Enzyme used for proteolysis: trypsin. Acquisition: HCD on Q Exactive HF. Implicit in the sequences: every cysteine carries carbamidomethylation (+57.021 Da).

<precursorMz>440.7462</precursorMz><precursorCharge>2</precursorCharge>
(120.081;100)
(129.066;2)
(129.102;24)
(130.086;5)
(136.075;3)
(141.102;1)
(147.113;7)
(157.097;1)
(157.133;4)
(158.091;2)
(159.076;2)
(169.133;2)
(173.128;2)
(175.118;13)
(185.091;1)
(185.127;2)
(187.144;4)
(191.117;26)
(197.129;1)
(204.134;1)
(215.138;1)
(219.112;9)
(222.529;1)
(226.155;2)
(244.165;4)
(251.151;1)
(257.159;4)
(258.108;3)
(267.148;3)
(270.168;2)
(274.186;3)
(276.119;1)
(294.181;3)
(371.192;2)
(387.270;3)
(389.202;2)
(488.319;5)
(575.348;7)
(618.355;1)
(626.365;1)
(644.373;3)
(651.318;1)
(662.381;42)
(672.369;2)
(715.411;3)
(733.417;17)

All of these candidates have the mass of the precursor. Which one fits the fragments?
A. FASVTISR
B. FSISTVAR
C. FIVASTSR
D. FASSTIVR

Choice D, FASSTIVR.

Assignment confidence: almost certain
Labelled peaks: 120.081 = immonium F | 662.381 = y6 | 191.117 = a2 | 733.417 = y7 | 175.118 = y1 | 219.112 = b2 | 575.348 = y5 | 488.319 = y4 | 187.144 = int. TI-CO | 257.159 = y2-NH3 | 715.411 = y7-H2O | 258.108 = int. SST-H2O | 274.186 = y2 | 387.270 = y3 | 644.373 = y6-H2O | 158.091 = y1-NH3 | 389.202 = int. SSTI | 159.076 = int. AS | 276.119 = int. SST | 215.138 = int. TI | 197.129 = int. TI-H2O